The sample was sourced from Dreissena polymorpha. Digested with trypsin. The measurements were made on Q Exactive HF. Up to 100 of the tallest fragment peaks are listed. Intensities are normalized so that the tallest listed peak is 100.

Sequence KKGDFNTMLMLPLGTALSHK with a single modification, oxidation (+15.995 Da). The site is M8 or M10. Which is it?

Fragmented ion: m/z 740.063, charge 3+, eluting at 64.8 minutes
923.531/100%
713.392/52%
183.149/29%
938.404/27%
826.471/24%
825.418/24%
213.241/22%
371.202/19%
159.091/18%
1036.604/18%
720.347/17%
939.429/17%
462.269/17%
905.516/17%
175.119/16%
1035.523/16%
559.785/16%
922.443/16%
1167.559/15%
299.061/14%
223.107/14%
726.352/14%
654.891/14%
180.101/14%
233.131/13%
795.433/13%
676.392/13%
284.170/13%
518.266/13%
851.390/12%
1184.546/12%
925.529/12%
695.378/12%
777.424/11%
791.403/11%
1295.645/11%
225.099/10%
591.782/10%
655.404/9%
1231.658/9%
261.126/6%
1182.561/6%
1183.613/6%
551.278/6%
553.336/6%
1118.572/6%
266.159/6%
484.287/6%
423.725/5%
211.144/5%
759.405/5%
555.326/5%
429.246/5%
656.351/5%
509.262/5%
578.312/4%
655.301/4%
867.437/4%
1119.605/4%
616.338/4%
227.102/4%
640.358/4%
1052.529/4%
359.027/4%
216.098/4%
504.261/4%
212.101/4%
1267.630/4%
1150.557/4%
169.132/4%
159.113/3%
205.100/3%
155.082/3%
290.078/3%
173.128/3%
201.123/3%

It is on M10, making the peptide KKGDFNTMLM[Oxidation]LPLGTALSHK. Placement on M10 fits b9^2+ at 518.266, b8 at 922.443 and b9 at 1035.523; placement on M8 does not.

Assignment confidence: very high, 99%
Assigned peaks: 923.53 y9, 713.39 y7, 183.15 internal LP-CO, 826.47 y8, 371.20 y3, 1036.60 y10, 462.27 y9^2+, 905.52 y9-H2O, 1035.52 b9, 922.44 b8, 233.13 internal LM[Oxidation]-CO, 284.17 y2, 518.27 b9^2+, 695.38 y7-H2O, 791.40 b7, 1295.65 b11, 225.10 internal SH, 591.78 b10^2+, 261.13 internal LM[Oxidation], 1182.56 b10, 553.34 internal PLGTAL, 266.16 y2-H2O, 484.29 y4, 211.14 internal LP, 555.33 y5, 429.25 b4, 509.26 b9-H2O^2+, 640.36 y12-NH3^2+, 216.10 internal NT, 173.13 internal LS-CO, 201.12 internal LS